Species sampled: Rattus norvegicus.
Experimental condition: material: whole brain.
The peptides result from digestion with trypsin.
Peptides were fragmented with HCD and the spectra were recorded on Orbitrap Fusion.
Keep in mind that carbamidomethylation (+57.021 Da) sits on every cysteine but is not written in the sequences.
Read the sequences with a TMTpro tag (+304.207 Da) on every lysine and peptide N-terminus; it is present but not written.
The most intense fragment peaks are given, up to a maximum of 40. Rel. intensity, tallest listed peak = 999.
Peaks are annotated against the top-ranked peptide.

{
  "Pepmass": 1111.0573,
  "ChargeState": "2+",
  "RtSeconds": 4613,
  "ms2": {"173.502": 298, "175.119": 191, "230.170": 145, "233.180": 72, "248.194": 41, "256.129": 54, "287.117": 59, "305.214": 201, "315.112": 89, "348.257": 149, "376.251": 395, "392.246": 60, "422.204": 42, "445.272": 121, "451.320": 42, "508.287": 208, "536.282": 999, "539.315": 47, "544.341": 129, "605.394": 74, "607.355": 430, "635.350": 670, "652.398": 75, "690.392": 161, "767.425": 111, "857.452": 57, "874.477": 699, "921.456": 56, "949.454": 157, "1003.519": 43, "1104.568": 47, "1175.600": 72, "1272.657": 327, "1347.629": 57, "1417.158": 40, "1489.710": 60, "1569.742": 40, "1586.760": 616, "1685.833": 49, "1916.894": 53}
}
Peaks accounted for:
536.28	b2
874.48	y8
635.35	b3
1586.76	y15
607.36	a3
376.25	b1
1272.66	y12
508.29	a2
305.21	whole tag
175.12	y1
690.39	y6
949.45	b6
348.26	a1
315.11	int. PGC
1175.60	y11
1489.71	y14
1347.63	b10
857.45	y8-NH3
921.46	a6
256.13	int. SPA
1685.83	y16
1104.57	y10
1003.52	y9
1569.74	y15-NH3
Leading candidate: ACVPGCPATEPSPASFLR (prob. 99%)
Elemental formula: C90[13C]7H154N24[15N]2O29S2; Theoretical neutral mass: 2220.0992 Da; Precursor mass error: +0.4 ppm; Cleavages seen: 11 of 17; Residues whose order the peaks leave open: G5-C6, P11-S12, P13-L17